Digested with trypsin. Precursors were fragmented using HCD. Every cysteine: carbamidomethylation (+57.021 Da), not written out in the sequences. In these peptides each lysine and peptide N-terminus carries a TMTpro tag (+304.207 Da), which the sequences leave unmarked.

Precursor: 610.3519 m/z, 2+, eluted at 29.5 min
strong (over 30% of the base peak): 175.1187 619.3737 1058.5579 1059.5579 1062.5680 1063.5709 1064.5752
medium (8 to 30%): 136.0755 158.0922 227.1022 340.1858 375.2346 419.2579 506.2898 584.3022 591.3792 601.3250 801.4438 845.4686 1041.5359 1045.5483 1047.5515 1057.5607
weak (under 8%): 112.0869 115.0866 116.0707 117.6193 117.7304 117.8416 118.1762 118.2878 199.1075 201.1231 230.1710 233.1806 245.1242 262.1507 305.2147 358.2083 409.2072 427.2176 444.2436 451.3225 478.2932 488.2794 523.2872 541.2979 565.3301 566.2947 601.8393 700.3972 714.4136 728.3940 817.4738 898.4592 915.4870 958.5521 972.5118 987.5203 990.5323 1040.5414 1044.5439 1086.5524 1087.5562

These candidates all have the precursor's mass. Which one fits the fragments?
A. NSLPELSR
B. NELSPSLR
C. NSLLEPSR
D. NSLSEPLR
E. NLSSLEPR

NSLPELSR, option A.

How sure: confident, 99%
Ion assignments: 112.0869 (R-NH3 immonium) | 158.0922 (y1-NH3) | 175.1187 (y1) | 245.1242 (y2-NH3) | 262.1507 (y2) | 305.2147 (intact tag) | 340.1858 (internal LPE) | 358.2083 (y3-NH3) | 375.2346 (y3) | 419.2579 (b1) | 427.2176 (internal SLPE) | 478.2932 (a2) | 488.2794 (b2-H2O) | 506.2898 (b2) | 584.3022 (y5-NH3) | 591.3792 (a3) | 601.3250 (y5) | 601.8393 (parent-NH3++) | 619.3737 (b3) | 714.4136 (y6) | 801.4438 (y7) | 817.4738 (a5) | 845.4686 (b5) | 958.5521 (b6)